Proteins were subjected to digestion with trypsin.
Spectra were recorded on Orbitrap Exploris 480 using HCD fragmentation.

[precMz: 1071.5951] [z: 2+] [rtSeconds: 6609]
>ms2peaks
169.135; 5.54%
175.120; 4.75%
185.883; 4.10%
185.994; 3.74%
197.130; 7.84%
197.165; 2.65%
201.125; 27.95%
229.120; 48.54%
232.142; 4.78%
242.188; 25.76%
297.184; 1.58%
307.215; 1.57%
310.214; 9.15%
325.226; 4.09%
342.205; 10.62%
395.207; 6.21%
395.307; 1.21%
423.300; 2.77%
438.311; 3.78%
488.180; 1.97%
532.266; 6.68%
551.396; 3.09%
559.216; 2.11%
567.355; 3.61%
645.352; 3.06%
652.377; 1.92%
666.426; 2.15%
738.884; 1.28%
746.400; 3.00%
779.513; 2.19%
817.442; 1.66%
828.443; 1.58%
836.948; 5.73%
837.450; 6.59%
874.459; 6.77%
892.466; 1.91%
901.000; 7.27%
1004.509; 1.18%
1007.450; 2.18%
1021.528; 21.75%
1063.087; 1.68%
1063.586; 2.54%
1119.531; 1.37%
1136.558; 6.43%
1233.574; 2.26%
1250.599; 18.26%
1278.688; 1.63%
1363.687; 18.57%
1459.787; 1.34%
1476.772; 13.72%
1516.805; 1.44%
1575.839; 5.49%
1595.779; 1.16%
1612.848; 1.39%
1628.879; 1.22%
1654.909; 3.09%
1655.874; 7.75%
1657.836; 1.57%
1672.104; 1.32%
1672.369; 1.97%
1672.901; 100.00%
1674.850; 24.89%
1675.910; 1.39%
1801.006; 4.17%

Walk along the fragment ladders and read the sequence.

Precursor at m/z 1071.5951 and 2+, hence neutral mass 2141.176 Da.

y series read C-terminus first; origin at water plus a proton (19.018):
y1 175.120: +156.102 = R
y2 232.142: +57.022 = G
y3 395.207: +163.065 = Y
y4 532.266: +137.059 = H
y5 645.352: +113.086 = L/I
y6 746.400: +101.048 = T
y7 817.442: +71.042 = A
y8 874.459: +57.017 = G
y9 1021.528: +147.069 = F
y10 1136.558: +115.030 = D
y11 1250.599: +114.041 = N
y12 1363.687: +113.088 = L/I
y13 1476.772: +113.085 = L/I
y14 1575.839: +99.067 = V
y15 1672.901: +97.062 = P
The last y ion falls 469.28 short of MH+, which corresponds to a gap that this step does not resolve

The b ladder begins at 1.007 (a proton) and is read from the N-terminus:
b2 229.120: +228.113 = a gap that could be D + L/I, or E + V, or M + P
b3 342.205: +113.085 = L/I
b5 567.355: +225.150 = a gap that could be K + P
b6 666.426: +99.071 = V
b7 779.513: +113.087 = L/I

From b 342.205, y 1672.901 and the neutral mass: 128.08 = K

From these steps alone: [228.113 Da]LKPVLLNDFGATLHYGR. Read L as L or I.

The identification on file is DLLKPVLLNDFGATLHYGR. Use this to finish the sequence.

DL accounts for the 228.113 gap (calc. 228.111).
Calculated mass 2141.163 Da; observed 2141.176 Da.

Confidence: very high, 99%
Ions assigned:
m/z 175.120: y1
m/z 232.142: y2
m/z 395.207: y3
m/z 532.266: y4
m/z 645.352: y5
m/z 746.400: y6
m/z 817.442: y7
m/z 874.459: y8
m/z 1021.528: y9
m/z 1136.558: y10
m/z 1250.599: y11
m/z 1363.687: y12
m/z 1476.772: y13
m/z 738.884: y13^2
m/z 1575.839: y14
m/z 1672.901: y15
m/z 836.948: y15^2
m/z 901.000: y16^2
m/z 229.120: b2
m/z 342.205: b3
m/z 567.355: b5
m/z 666.426: b6
m/z 779.513: b7
m/z 1004.509: y9-17
m/z 1119.531: y10-17
m/z 1233.574: y11-17
m/z 1655.874: y15-17
m/z 828.443: y15-17^2
m/z 201.125: a2
m/z 1063.087: precursor-17^2
m/z 169.135: PV-28 internal
m/z 197.130: PV internal
m/z 242.188: LK internal
m/z 310.214: PVL internal
m/z 325.226: KPV internal
m/z 423.300: PVLL internal
m/z 438.311: LKPV internal
m/z 837.450: y15^2 isotope
m/z 1063.586: precursor-17^2 isotope